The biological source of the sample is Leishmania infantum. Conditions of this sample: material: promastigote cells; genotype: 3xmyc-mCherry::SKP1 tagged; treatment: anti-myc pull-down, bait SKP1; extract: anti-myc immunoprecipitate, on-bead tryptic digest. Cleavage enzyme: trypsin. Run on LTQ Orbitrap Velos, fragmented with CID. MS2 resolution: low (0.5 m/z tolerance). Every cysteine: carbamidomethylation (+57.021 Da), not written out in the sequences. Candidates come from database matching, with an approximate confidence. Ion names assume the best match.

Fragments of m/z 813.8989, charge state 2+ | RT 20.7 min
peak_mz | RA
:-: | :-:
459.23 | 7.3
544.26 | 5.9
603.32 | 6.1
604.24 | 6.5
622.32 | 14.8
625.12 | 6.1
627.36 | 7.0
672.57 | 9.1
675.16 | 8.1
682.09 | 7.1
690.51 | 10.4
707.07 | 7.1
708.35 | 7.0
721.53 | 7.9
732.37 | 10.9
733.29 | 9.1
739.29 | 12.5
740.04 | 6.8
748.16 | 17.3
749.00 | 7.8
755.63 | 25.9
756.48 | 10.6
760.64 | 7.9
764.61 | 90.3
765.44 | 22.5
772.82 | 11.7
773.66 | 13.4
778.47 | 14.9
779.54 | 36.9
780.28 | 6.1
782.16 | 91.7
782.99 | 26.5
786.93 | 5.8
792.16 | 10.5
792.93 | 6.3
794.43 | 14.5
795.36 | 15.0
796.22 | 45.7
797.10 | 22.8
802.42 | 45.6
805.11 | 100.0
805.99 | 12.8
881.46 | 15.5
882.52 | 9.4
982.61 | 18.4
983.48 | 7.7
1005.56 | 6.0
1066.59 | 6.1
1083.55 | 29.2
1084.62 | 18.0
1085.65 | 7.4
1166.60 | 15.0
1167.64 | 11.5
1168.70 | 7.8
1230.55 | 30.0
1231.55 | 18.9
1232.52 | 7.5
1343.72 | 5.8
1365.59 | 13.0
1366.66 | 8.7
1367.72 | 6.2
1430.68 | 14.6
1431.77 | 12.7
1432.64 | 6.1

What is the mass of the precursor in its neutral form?
1625.783 Da, calculated as (m/z − 1.00728) × 2.

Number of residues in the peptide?
15 residues.

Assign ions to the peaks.
459.23 y5
622.32 y6 +Y
721.53 y7 +V
881.46 y8 +C
982.61 y9 +T
1083.55 y10 +T
1230.55 y11 +M[+15.9949]
1343.72 y12 +I
672.57 y12²⁺
1430.68 y13 +S
764.61 y14²⁺ +P
544.26 b5
1005.56 b9
604.24 y6-H2O
1066.59 y10-NH3
627.36 b6-H2O
1365.59 b13-H2O
805.11 p-H2O²⁺
882.52 y8 13C
983.48 y9 13C
1084.62 y10 13C
1231.55 y11 13C
1366.66 b13-H2O 13C
1431.77 y13 13C

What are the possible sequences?
VPSIM[+15.9949]TTCVYGGTPK [confident]

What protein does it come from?
RNA helicase (LINJ_07_0130, A4HT33), residues 228 to 242.

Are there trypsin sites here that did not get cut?
The peptide contains none.

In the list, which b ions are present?
b5 and b9.

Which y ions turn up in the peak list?
y5, y6, y7, y8, y9, y10, y11, y12, y13 and y14.